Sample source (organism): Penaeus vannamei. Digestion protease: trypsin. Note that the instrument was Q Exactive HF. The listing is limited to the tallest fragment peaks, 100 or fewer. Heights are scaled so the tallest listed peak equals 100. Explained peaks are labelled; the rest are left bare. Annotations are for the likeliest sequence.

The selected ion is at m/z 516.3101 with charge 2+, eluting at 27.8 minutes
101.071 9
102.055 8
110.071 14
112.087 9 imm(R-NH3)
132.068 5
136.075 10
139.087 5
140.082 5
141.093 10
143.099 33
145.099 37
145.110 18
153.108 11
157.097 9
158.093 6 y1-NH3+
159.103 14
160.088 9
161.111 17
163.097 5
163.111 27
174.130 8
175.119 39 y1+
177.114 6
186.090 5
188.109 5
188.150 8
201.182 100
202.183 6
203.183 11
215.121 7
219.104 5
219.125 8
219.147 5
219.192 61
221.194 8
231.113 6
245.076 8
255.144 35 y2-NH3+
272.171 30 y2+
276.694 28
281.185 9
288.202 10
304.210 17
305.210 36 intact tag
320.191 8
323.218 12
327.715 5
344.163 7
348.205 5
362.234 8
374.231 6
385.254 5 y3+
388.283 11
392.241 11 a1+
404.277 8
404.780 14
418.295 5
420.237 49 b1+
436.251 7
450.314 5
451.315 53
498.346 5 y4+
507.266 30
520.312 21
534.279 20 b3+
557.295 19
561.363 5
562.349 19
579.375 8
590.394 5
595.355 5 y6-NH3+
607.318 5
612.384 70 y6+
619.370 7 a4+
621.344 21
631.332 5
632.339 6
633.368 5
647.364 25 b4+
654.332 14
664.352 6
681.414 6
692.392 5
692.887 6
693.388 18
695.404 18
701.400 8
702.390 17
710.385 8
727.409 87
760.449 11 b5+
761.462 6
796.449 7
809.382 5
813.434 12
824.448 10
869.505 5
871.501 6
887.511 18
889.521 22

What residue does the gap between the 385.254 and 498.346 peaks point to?
Delta = 113.092; match: leucine or isoleucine (L/I) (residue mass 113.084).

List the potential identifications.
{"(itraq8)-DGGLLPR": "90%"}